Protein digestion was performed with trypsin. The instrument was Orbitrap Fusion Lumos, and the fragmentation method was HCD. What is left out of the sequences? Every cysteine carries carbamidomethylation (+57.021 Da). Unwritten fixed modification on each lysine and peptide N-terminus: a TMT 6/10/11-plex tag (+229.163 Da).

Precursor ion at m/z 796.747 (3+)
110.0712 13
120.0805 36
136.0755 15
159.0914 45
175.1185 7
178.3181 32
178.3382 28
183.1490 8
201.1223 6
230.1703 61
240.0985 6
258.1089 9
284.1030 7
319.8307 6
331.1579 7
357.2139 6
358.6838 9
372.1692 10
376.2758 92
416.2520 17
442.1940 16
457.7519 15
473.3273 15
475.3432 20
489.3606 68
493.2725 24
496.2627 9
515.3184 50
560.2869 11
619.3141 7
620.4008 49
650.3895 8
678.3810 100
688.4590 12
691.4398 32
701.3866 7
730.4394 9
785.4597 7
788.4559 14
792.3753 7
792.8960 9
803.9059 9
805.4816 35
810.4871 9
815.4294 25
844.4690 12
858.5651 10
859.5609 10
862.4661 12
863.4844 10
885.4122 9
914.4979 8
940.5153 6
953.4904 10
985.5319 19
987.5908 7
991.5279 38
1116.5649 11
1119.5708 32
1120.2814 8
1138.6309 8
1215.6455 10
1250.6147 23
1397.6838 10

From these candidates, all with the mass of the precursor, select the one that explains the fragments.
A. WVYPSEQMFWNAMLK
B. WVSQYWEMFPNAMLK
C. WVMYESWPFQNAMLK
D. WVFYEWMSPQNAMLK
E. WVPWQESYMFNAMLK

A, namely WVYPSEQMFWNAMLK. Tally of matched b and y ions: 13 for A, 7 for B, 7 for C, 7 for D and 7 for E.

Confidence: 0.99
Ion assignments:
m/z 376.2758: y1
m/z 489.3606: y2
m/z 620.4008: y3
m/z 691.4398: y4
m/z 805.4816: y5
m/z 1138.6309: y7
m/z 416.2520: b1
m/z 515.3184: b2
m/z 678.3810: b3
m/z 862.4661: b5
m/z 1119.5708: b7
m/z 1250.6147: b8
m/z 1397.6838: b9
m/z 788.4559: y5-NH3
m/z 650.3895: a3
m/z 240.0985: internal EQ-H2O
m/z 258.1089: internal EQ
m/z 372.1692: internal WNA
m/z 442.1940: internal PSEQ
m/z 120.0805: immonium F
m/z 136.0755: immonium Y
m/z 159.0914: immonium W
m/z 230.1703: tag ion